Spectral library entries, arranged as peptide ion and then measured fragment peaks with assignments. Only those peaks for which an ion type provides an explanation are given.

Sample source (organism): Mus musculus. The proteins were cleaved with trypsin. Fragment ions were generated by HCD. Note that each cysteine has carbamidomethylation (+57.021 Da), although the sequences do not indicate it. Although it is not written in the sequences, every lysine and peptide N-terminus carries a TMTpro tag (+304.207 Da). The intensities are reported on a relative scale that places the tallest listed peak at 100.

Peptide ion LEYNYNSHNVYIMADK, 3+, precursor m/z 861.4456
  136.076:34.91 Y immonium
  197.104:8.11 SH-CO internal
  214.119:4.14 NV internal
  225.099:6.93 SH internal
  252.110:9.86 HN internal
  278.114:7.15 YN internal
  305.214:12.28 intact tag
  339.142:7.60 NSH internal
  351.177:3.06 HNV internal
  377.182:4.19 NVY internal
  390.304:5.71 a1+
  418.299:17.55 b1+
  451.320:56.35 y1+
  519.347:4.14 a2+
  547.342:20.73 b2+
  566.348:34.99 y2+
  637.385:57.81 y3+
  654.322:11.08 b8-H2O++
  663.326:23.28 b8++
  697.882:2.93 y9++
  710.406:13.62 b3+
  711.340:4.76 b9-H2O++
  711.837:12.66 b9-NH3++
  720.348:97.36 b9++
  750.414:3.74 y4-H2O+
  761.372:7.51 b10-NH3++
  768.425:100.00 y4+
  769.882:75.39 b10++
  824.448:38.96 b4+
  842.904:6.12 b11-NH3++
  851.414:35.42 b11++
  855.449:2.78 precursor-H2O+++
  881.510:48.63 y5+
  907.955:11.09 b12++
  908.456:14.78 b12++ isotope
  959.518:5.67 a5+
  973.475:4.55 b13++
  987.512:18.59 b5+
  1044.573:69.92 y6+
  1073.561:3.89 a6+
  1101.554:30.13 b6+
  1143.644:16.02 y7+
  1160.589:7.12 a7+
  1170.578:16.50 b7-H2O+
  1188.587:30.59 b7+
  1257.686:16.67 y8+
  1297.658:2.94 a8+
  1298.659:3.43 a8+ isotope
  1325.652:3.00 b8+
Match confidence: confident

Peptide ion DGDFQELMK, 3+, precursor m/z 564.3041
  120.081:82.20 F immonium
  215.139:2.57 EL-CO internal
  225.123:1.28 EL-H2O internal
  240.098:2.91 QE-H2O internal
  243.134:1.18 EL internal
  258.109:10.69 QE internal
  276.135:6.72 FQ internal
  291.685:1.71 y2++
  305.214:8.37 intact tag
  348.225:1.16 y3++
  405.176:1.80 FQE internal
  420.242:5.21 b1+
  451.320:90.18 y1+
  477.263:3.36 b2+
  574.279:1.57 b3-H2O+
  582.361:80.82 y2+
  592.290:100.00 b3+
  695.445:24.44 y3+
  711.363:4.76 a4+
  739.359:45.78 b4+
  806.477:2.67 y4-H2O+
  824.489:12.42 y4+
  839.423:2.95 a5+
  867.418:25.44 b5+
  935.516:1.23 y5-NH3+
  968.464:4.90 a6+
  978.449:1.23 b6-H2O+
  979.433:5.04 b6-NH3+
  996.460:46.96 b6+
  1109.542:4.78 b7+
Match confidence: confident

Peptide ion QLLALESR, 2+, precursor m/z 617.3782
  158.093:11.53 y1-NH3+
  175.119:27.51 y1+
  244.141:2.65 y2-H2O+
  245.125:13.59 y2-NH3+
  262.151:100.00 y2+
  298.213:2.67 LLA internal
  305.215:5.87 intact tag
  374.167:3.17 y3-NH3+
  391.194:2.96 y3+
  405.279:4.22 a1+
  433.274:24.52 b1+
  504.277:2.94 y4+
  546.358:21.73 b2+
  575.316:9.17 y5+
  608.374:17.74 precursor-H2O++
  608.867:6.47 precursor-NH3++
  631.445:2.66 a3+
  659.442:30.91 b3+
  688.400:11.74 y6+
  730.479:47.93 b4+
  801.484:21.10 y7+
  843.564:25.17 b5+
  944.612:3.86 a6+
  972.606:52.11 b6+
  1059.641:5.83 b7+
Match confidence: confident

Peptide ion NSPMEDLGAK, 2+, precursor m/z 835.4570
  305.214:27.09 intact tag
  391.263:7.48 a1+
  419.258:49.78 b1+
  451.321:79.94 y1+
  473.171:6.91 PMED internal
  478.295:16.70 a2+
  488.280:4.55 b2-H2O+
  505.331:8.18 y2-NH3+
  506.290:53.10 b2+
  522.357:24.37 y2+
  579.379:52.69 y3+
  692.463:75.72 y4+
  706.389:6.67 a4+
  734.382:20.30 b4+
  807.491:33.91 y5+
  826.450:25.16 precursor-H2O++
  826.942:31.35 precursor-NH3++
  863.425:28.43 b5+
  936.534:16.34 y6+
  961.424:3.00 b6-NH3+
  978.452:100.00 b6+
  1063.547:4.44 a7+
  1067.570:7.99 y7+
  1091.537:40.69 b7+
  1148.555:20.12 b8+
  1164.626:66.56 y8+
  1233.649:4.68 y9-H2O+
  1251.659:33.24 y9+
Match confidence: confident